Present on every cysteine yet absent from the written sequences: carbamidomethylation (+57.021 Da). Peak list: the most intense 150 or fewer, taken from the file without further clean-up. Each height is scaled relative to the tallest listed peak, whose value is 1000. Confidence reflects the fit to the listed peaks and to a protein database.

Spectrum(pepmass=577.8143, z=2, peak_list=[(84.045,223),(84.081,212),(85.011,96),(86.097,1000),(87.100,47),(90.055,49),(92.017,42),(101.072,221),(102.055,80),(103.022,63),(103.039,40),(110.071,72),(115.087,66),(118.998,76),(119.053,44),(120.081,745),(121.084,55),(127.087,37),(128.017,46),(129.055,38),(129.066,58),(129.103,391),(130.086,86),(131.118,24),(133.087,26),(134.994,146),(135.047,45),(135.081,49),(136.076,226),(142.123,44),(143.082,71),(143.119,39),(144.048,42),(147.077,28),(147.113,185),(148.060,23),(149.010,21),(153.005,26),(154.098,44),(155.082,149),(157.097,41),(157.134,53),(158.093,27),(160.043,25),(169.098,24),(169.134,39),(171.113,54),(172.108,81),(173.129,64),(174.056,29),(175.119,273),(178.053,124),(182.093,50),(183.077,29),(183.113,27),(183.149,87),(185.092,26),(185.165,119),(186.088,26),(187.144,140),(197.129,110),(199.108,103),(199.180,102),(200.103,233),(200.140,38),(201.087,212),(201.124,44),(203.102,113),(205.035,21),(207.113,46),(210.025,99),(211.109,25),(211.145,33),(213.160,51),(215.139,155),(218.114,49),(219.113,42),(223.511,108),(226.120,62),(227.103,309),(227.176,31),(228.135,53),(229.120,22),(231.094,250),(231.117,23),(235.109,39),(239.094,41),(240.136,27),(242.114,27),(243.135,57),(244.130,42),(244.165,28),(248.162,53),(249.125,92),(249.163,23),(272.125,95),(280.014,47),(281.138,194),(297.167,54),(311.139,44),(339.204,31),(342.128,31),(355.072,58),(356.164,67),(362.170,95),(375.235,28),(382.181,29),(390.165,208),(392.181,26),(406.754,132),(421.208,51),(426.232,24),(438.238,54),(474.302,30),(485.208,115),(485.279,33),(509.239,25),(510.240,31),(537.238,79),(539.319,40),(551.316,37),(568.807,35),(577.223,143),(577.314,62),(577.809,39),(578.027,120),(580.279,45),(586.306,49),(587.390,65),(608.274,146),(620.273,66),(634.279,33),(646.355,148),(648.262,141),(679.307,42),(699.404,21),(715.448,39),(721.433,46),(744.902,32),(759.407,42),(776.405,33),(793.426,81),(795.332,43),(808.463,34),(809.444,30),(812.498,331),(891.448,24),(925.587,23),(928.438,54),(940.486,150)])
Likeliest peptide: QAFSGLLW(kyn)TK [more likely than not]
Neutral mass: 1153.614 Da
Annotation: Imm-L/I at 86.097, Imm-F at 120.081, y1-H2O at 129.103, b2 at 200.103, Imm-Q-NH3 at 84.045, a1 at 101.072, Imm-K-NH3 at 84.081, y1 at 147.113, y1-NH3 at 130.086, a2 at 172.108, Imm-F iso1 at 121.084, y3 at 438.238, y2 at 248.162, y3-NH3 at 421.208, b2-H2O at 182.093, b6-H2O at 586.306, Imm-L/I iso1 at 87.100, y6 at 721.433, y4 at 551.316, precursor-H2O^2+ at 568.807, y7 at 808.463, b2-NH3 at 183.077

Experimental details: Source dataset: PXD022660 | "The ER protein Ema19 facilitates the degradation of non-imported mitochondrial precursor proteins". Species listed for the study: Chlamydomonas reinhardtii and Saccharomyces cerevisiae. Conditions of this sample: material: cell lysate; medium: full medium with 2% glucose; extract: GFP-Trap co-immunoprecipitation, on-bead tryptic digest. Cleaved with trypsin. The spectra were recorded on Q Exactive HF. Multiply charged fragments may be listed at their singly charged m/z, since the data were charge-deconvoluted.